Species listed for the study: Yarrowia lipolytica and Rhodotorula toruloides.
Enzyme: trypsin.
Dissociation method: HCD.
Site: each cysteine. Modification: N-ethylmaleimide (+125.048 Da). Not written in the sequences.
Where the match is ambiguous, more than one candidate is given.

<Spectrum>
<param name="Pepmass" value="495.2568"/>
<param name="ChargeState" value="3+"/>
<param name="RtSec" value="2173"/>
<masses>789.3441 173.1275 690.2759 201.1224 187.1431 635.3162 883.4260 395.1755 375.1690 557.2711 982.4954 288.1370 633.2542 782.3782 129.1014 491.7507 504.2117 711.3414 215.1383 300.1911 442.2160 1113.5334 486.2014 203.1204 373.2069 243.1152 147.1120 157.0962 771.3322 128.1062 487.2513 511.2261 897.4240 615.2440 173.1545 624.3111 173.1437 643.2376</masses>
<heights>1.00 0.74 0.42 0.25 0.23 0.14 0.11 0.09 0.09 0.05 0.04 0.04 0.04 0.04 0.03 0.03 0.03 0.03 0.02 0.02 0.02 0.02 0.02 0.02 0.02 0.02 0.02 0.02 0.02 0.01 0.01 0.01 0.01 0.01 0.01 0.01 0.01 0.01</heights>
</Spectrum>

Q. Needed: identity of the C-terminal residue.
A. Residue: lysine (K).

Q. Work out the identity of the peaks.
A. y1 +K = 147.1120; y3 +PE = 373.2069; y4 +N = 487.2513; y5 +H = 624.3111; y6 +S = 711.3414; y7 +A = 782.3782; y8 +T = 883.4260; y8++ = 442.2160; y9 +V = 982.4954; y9++ = 491.7507; y10 +M = 1113.5334; y10++ = 557.2711; y12++ +GV = 635.3162; b2 +TI = 215.1383; y1-H2O = 129.1014; a2 = 187.1431; internal-GVM = 288.1370

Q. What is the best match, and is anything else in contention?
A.
* TIGVMVTASHNPEK: 0.99

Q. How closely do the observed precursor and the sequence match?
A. The calculated m/z equals 495.2573; accordingly, the error equals -1.0 ppm.